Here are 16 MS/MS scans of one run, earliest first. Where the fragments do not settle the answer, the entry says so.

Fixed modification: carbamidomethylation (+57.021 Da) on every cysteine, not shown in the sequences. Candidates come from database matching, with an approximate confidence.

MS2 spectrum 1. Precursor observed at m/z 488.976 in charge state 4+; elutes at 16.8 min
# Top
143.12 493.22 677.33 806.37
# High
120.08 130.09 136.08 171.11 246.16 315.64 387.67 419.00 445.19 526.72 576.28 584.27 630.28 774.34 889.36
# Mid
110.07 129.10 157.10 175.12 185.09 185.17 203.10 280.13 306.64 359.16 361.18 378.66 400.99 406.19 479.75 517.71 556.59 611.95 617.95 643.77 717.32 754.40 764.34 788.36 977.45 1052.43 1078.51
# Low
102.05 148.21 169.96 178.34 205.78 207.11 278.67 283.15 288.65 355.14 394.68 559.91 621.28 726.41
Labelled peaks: no assignments
ID: no peptide assigned

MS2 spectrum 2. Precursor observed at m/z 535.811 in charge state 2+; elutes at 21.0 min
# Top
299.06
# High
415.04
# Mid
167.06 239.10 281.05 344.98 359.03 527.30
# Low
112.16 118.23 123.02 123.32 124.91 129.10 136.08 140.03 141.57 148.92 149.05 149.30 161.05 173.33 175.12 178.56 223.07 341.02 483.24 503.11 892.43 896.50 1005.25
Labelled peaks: no assignments
ID: none found

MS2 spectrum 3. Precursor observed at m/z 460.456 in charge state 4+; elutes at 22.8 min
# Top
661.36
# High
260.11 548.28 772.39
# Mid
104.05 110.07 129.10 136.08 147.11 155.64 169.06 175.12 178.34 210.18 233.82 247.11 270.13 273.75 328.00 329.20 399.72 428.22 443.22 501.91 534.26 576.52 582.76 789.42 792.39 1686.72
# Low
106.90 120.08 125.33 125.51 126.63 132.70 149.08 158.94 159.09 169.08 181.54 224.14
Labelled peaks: no assignments
ID: unassigned

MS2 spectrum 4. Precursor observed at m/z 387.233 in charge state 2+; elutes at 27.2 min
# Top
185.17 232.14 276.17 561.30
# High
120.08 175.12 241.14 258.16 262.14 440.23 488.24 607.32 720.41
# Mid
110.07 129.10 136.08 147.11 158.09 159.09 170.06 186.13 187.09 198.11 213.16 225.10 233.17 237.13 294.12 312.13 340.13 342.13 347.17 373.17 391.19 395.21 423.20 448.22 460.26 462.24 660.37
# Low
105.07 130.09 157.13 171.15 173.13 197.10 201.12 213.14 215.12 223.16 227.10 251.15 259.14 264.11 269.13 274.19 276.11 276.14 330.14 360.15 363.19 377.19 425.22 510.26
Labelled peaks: 175.12: y1+; 276.17: y2+; 391.19: y3+; 462.24: y4+; 561.30: y5+; 660.37: y6+; 213.16: b2+; 158.09: y1-NH3+; 258.16: y2-H2O+; 259.14: y2-NH3+; 185.17: a2+
ID: LVVADTR
Est. probability: 95%

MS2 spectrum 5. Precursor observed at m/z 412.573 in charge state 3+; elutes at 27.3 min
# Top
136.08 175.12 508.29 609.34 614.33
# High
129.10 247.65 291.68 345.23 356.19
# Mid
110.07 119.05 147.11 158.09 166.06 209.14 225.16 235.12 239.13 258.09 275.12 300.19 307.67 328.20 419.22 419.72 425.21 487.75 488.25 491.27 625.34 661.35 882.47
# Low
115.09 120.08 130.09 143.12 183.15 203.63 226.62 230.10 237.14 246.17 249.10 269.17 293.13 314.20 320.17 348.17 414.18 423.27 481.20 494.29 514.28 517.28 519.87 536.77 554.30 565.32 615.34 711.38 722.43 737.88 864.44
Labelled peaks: 175.12: y1+; 345.23: y3+; 508.29: y4+; 609.34: y5+; 722.43: y6+; 554.30: y9++; 129.10: b2++; 514.28: b4+; 158.09: y1-NH3+; 328.20: y3-NH3+; 491.27: y4-NH3+; 864.44: y7-H2O+; 230.10: PC-CO internal; 258.09: PC internal; 136.08: imm. Y
ID: KKPCITYGLR
Est. probability: 99%

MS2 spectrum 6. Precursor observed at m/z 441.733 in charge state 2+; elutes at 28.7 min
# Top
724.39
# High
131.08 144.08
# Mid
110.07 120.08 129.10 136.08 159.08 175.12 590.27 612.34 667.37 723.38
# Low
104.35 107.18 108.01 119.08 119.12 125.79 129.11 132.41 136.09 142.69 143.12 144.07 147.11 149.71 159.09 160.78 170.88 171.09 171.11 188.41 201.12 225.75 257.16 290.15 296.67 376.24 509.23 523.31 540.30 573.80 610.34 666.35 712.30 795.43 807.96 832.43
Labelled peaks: no assignments
ID: no confident match

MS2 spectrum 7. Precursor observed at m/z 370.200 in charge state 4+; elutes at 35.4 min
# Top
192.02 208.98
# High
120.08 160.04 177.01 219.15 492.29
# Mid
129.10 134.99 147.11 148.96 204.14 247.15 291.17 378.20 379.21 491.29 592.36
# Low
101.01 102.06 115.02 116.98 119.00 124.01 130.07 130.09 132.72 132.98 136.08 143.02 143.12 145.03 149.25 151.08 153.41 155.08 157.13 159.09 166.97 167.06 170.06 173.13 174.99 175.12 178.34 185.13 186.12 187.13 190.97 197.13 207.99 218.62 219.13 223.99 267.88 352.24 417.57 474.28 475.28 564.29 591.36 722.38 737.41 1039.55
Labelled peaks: no assignments
ID: no reliable match

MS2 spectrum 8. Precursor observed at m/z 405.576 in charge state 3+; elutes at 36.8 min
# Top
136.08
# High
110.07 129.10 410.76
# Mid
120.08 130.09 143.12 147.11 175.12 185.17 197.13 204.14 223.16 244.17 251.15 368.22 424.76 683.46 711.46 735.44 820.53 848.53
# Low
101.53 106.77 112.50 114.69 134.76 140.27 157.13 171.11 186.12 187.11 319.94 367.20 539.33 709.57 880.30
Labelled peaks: 147.11: y1+; 204.14: y2+; 367.20: y3+; 539.33: y10++; 251.15: b2+; 735.44: b7+; 368.22: b7++; 848.53: b8+; 424.76: b8++; 129.10: y1-H2O+; 130.09: y1-NH3+; 186.12: y2-H2O+; 187.11: y2-NH3+; 223.16: a2+; 820.53: a8+; 143.12: LG-CO internal; 171.11: LG internal; 110.07: imm. H; 136.08: imm. Y
ID: HLGRTLGLYGK
Est. probability: 99%

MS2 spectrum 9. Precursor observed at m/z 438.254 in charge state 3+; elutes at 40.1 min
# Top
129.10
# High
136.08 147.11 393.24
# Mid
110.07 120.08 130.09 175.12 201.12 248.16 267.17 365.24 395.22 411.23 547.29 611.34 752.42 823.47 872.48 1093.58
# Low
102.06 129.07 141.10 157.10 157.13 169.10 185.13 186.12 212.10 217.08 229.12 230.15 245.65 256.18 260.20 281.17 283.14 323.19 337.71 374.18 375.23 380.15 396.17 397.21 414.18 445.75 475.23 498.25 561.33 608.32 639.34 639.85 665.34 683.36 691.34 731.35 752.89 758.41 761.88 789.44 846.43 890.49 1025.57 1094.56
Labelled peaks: 147.11: y1+; 260.20: y2+; 639.34: y5+; 752.42: y6+; 823.47: y7+; 256.18: b2+; 393.24: b3+; 245.65: b4++; 561.33: b5+; 281.17: b5++; 337.71: b6++; 789.44: b7+; 395.22: b7++; 890.49: b8+; 445.75: b8++; 129.10: y1-H2O+; 130.09: y1-NH3+; 120.08: b2-NH3++; 375.23: b3-H2O+; 872.48: b8-H2O+; 365.24: a3+; 141.10: PA-CO internal; 157.13: AL-CO internal; 169.10: PA internal; 185.13: AL internal; 201.12: LD-CO internal; 217.08: DT internal; 229.12: LD internal; 397.21: PALD internal; 110.07: imm. H; 136.08: imm. Y
ID: RVHPALDTYIK
Est. probability: 99%

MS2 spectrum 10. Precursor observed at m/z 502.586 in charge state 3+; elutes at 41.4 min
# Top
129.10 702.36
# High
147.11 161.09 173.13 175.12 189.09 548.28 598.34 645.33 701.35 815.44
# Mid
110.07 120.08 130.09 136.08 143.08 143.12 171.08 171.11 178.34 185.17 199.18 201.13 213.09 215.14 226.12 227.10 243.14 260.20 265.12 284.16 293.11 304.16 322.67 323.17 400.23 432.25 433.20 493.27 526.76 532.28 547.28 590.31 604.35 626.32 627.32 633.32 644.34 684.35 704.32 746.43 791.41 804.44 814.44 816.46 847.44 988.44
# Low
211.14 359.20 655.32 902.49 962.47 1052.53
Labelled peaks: no assignments
ID: not identified

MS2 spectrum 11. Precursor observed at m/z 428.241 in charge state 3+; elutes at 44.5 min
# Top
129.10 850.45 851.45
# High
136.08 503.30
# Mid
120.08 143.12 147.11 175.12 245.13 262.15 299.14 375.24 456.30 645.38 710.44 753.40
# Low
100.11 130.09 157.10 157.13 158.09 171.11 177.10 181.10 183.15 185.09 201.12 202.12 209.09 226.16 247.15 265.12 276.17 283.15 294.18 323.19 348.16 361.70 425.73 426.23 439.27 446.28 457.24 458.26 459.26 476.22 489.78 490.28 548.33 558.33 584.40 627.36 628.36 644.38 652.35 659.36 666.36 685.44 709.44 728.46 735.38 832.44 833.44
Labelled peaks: 175.12: y1+; 262.15: y2+; 375.24: y3+; 446.28: y4+; 503.30: y5+; 666.36: y6+; 753.40: y7+; 850.45: y8+; 425.73: y8++; 489.78: y9++; 157.10: b2+; 158.09: y1-NH3+; 245.13: y2-NH3+; 735.38: y7-H2O+; 832.44: y8-H2O+; 129.10: a2+; 276.17: a3+; 185.09: PS internal; 201.12: IS internal; 226.16: KP internal; 348.16: PSY internal; 476.22: PSYGA internal; 120.08: imm. F; 136.08: imm. Y; 426.23: y8++ iso1; 490.28: y9++ iso1; 851.45: y8+ iso1
ID: VGFKPSYGAISR isolated at M+1
Est. probability: 90%
Alternative assignments: KFVGAANYREK [5%]
More than one sequence is compatible with the scan.

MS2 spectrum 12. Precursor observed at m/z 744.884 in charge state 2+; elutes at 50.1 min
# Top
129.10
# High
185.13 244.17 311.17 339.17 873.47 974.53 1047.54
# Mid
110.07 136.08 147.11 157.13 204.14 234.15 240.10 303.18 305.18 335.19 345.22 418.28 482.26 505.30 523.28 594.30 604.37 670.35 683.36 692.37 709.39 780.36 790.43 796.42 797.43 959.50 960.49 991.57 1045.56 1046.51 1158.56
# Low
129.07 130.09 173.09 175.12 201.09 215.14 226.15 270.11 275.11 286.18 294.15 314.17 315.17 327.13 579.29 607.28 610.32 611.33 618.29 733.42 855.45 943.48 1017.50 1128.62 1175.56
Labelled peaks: no assignments
ID: unidentified

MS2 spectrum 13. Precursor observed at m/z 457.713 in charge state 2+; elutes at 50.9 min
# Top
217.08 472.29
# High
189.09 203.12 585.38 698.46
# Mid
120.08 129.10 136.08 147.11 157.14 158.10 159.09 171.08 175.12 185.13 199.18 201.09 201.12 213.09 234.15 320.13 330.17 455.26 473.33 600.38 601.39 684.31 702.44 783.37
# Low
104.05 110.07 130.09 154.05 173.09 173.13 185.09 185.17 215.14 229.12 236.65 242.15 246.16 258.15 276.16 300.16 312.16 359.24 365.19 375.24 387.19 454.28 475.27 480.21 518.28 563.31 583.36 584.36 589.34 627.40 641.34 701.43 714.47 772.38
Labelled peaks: 147.11: y1+; 234.15: y2+; 365.19: y3+; 480.21: y4+; 684.31: y6+; 783.37: y7+; 129.10: y1-H2O+; 130.09: y1-NH3+; 203.12: a2+; 104.05: imm. M; 120.08: imm. F
ID: MVGFDMSK
Est. probability: 90%

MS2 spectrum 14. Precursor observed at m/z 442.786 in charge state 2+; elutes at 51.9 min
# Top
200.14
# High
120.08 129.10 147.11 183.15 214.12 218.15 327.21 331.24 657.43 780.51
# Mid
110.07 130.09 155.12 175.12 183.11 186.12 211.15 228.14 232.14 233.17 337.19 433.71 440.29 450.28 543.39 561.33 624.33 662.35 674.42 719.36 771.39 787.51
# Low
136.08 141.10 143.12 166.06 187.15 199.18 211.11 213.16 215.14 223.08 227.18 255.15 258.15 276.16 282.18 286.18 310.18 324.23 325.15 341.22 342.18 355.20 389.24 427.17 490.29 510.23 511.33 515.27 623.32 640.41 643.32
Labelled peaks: 147.11: y1+; 218.15: y2+; 331.24: y3+; 543.39: y5+; 657.43: y6+; 228.14: b2+; 342.18: b3+; 129.10: y1-H2O+; 130.09: y1-NH3+; 640.41: y6-NH3+; 211.11: b2-NH3+; 325.15: b3-NH3+; 200.14: a2+; 327.21: LNV internal; 440.29: LNVI internal
ID: NLNVILAK
Est. probability: 70%

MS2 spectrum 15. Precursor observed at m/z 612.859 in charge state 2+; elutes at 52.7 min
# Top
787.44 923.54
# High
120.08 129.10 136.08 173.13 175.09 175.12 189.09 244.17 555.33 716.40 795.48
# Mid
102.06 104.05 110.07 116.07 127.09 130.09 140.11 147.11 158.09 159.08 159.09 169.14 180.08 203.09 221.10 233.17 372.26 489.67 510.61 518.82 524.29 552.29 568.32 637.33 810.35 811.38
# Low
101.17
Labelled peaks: 147.11: y1+; 244.17: y2+; 372.26: y3+; 795.48: y6+; 923.54: y8+; 518.82: y9++; 189.09: b2+; 129.10: y1-H2O+; 130.09: y1-NH3+; 120.08: imm. F; 136.08: imm. Y
ID: STIGAYFLKPK
Est. probability: 90%

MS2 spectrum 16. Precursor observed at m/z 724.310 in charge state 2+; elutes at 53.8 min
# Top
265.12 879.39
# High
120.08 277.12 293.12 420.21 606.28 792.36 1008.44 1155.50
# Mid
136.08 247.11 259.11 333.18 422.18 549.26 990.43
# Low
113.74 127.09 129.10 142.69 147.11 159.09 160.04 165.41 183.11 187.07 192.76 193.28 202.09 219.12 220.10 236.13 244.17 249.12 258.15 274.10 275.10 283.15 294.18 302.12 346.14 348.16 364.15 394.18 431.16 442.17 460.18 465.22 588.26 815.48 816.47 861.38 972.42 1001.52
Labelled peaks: 147.11: y1+; 333.18: y3+; 420.21: y4+; 549.26: y5+; 606.28: y6+; 792.36: y7+; 879.39: y8+; 1008.44: y9+; 1155.50: y10+; 293.12: b2+; 129.10: y1-H2O+; 258.15: y2-H2O+; 588.26: y6-H2O+; 861.38: y8-H2O+; 990.43: y9-H2O+; 275.10: b2-H2O+; 422.18: b3-H2O+; 265.12: a2+; 187.07: GE internal; 249.12: FE-CO internal; 274.10: GES internal; 277.12: FE internal; 346.14: FES-H2O internal; 364.15: FES internal; 120.08: imm. F; 136.08: imm. Y; 159.09: imm. W
ID: EYFESWGESGEK
Est. probability: 99%

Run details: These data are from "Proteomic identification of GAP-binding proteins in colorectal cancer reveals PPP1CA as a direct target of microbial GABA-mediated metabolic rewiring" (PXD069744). The material is from Homo sapiens. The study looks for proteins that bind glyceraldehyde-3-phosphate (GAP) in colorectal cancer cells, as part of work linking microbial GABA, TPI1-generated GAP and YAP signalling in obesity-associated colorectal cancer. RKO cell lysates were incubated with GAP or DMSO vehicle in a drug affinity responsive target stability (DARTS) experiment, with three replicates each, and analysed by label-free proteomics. Experimental condition: strain: RKO; material: cell lysate; health: colorectal cancer; treatment: glyceraldehyde 3-phosphate. Proteolytic enzyme: trypsin. Instrument: Orbitrap Fusion Lumos, HCD.